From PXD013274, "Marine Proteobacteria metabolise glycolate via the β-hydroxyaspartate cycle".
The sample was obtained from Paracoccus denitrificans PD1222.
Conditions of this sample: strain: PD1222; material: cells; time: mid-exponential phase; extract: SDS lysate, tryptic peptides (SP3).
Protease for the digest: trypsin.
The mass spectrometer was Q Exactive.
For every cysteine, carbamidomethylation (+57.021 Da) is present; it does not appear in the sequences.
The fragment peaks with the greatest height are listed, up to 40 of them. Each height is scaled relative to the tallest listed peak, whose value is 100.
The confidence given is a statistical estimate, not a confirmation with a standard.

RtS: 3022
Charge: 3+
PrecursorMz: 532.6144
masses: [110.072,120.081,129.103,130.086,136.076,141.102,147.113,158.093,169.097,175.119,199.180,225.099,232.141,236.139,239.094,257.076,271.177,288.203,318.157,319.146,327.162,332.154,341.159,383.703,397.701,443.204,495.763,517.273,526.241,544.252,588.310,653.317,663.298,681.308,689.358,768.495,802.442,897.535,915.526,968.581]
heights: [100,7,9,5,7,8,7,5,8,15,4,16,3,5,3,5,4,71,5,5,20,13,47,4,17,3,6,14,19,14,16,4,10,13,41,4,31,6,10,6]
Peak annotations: 175.119 -> y1 +R, 288.203 -> y2 +L, 517.273 -> y5 +GGD, 588.310 -> y6 +A, 689.358 -> y7 +T, 802.442 -> y8 +L, 915.526 -> y9 +L, 225.099 -> b2 +HS, 443.204 -> b4 +FA, 544.252 -> b5 +T, 681.308 -> b6 +H, 341.159 -> b6++, 397.701 -> b7++ +L, 158.093 -> y1-NH3, 271.177 -> y2-NH3, 526.241 -> b5-H2O, 663.298 -> b6-H2O, 332.154 -> b6-H2O++, 495.763 -> b9-H2O++, 653.317 -> a6, 110.072 -> H immonium, 120.081 -> F immonium
First choice: HSFATHLLTAGGDLR, 0.99
Precursor error: -0.1 ppm
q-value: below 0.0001
From protein: Tyrosine recombinase XerC (xerC, A1B4Z4)
Location: 262-276
Species: Paracoccus denitrificans
Measured neutral mass: 1594.821 Da